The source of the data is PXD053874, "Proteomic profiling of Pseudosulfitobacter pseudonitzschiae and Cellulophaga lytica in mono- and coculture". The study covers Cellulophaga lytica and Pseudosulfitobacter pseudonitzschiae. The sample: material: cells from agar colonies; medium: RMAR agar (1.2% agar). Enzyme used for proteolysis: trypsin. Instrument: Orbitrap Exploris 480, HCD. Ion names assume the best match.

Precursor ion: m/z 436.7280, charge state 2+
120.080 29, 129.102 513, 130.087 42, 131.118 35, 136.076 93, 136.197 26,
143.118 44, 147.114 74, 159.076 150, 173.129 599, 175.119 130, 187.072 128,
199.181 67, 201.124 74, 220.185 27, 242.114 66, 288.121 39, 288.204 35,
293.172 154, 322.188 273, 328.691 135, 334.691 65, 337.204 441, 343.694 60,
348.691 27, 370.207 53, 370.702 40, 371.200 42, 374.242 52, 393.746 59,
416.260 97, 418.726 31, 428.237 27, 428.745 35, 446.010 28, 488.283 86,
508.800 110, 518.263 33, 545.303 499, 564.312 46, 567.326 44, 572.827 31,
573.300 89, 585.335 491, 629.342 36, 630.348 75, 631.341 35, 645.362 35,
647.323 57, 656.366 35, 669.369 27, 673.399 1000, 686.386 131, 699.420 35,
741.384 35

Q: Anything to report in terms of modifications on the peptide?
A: None to report.

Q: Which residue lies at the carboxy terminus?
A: K (lysine).

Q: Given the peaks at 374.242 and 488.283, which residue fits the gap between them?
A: The gap comes to 114.041. The residue that fits is asparagine (N), residue mass 114.043.

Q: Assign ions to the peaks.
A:
147.114,y1
374.242,y4
488.283,y5
585.335,y6
293.172,y6 2+
686.386,y7
343.694,y7 2+
187.072,b2
288.121,b3
129.102,y1-H2O
130.087,y1-NH3
669.369,y7-NH3
334.691,y7-H2O 2+
370.207,y8-H2O 2+
370.702,y8-NH3 2+
159.076,a2

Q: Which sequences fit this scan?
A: {"DATPNGGIK": "99%"}

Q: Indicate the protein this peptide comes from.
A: Large ribosomal subunit protein uL14 (rplN, F0RF02, Cellulophaga lytica), residues 45 to 53.

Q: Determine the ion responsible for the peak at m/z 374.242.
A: The peak at m/z 374.242 is assigned to y4, which represents the last 4 residues (GGIK), charge 1+.